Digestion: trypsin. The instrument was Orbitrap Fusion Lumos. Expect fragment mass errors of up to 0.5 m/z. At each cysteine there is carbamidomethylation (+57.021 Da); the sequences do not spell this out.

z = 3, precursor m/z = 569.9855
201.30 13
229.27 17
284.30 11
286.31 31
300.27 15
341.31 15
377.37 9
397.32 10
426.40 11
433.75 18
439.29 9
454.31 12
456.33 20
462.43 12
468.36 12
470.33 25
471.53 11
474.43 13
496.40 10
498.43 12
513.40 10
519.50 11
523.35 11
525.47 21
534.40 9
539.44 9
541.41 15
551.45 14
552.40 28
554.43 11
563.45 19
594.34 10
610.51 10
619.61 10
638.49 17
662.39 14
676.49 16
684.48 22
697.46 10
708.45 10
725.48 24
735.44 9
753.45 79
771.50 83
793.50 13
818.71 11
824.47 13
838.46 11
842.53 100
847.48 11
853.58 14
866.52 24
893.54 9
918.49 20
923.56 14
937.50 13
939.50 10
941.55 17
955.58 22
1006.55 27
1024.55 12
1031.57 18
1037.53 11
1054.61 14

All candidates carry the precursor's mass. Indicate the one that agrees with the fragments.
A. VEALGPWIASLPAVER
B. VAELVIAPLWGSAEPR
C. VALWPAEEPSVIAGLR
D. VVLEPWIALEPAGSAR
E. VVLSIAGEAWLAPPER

Select A (VEALGPWIASLPAVER). Matched ions (b and y): 14 for A, 3 for B, 6 for C, 0 for D and 7 for E.

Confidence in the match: 99%
Peak identities:
y4	474.43
y5^2 +P	286.31
y6 +L	684.48
y7 +S	771.50
y8 +A	842.53
y9 +I	955.58
b2 +VE	229.27
b3 +A	300.27
b5 +LG	470.33
b7 +PW	753.45
b8 +I	866.52
b8^2	433.75
b9 +A	937.50
b10 +S	1024.55
y4-H2O	456.33
b7-H2O	735.44
b10-H2O	1006.55
a7	725.48